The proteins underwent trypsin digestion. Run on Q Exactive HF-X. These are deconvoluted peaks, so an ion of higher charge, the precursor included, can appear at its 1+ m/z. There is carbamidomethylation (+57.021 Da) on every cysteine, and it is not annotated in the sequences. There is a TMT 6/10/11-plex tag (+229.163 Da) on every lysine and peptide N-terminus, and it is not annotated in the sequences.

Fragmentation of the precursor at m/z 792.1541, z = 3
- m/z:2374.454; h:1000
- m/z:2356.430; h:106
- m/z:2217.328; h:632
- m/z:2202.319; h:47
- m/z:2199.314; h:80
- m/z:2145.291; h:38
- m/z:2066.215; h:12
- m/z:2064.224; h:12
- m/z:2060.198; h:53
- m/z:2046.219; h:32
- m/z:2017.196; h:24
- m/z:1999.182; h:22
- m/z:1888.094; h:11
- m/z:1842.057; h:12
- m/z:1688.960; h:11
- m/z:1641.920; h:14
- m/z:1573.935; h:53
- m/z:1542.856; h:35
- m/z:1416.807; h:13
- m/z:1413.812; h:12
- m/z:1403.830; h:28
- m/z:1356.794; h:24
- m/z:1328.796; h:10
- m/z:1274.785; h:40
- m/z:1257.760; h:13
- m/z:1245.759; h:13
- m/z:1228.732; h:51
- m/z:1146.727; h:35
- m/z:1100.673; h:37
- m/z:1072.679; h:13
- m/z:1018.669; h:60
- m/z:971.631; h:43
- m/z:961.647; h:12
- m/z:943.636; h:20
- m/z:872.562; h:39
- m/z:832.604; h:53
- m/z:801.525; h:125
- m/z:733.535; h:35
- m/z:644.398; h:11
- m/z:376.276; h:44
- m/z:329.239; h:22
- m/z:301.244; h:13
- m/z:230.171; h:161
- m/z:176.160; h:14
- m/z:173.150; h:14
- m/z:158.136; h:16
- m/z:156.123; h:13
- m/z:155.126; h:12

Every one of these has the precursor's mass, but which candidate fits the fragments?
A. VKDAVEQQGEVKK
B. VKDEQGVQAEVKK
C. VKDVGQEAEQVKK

VKDAVEQQGEVKK, option A.

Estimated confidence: near certain
Labelled peaks: [(230.17, "tag ion"), (301.24, "a1"), (329.24, "b1"), (376.28, "y1"), (733.54, "y2"), (801.53, "b3"), (832.60, "y3"), (872.56, "b4"), (943.64, "y4-H2O"), (961.65, "y4"), (971.63, "b5"), (1018.67, "y5"), (1072.68, "a6"), (1100.67, "b6"), (1146.73, "y6"), (1228.73, "b7"), (1257.76, "y7-NH3"), (1274.79, "y7"), (1328.80, "a8"), (1356.79, "b8"), (1403.83, "y8"), (1413.81, "b9"), (1542.86, "b10"), (1573.94, "y10"), (1641.92, "b11"), (1688.96, "y11"), (1999.18, "b12"), (2046.22, "y12"), (2374.45, "precursor")]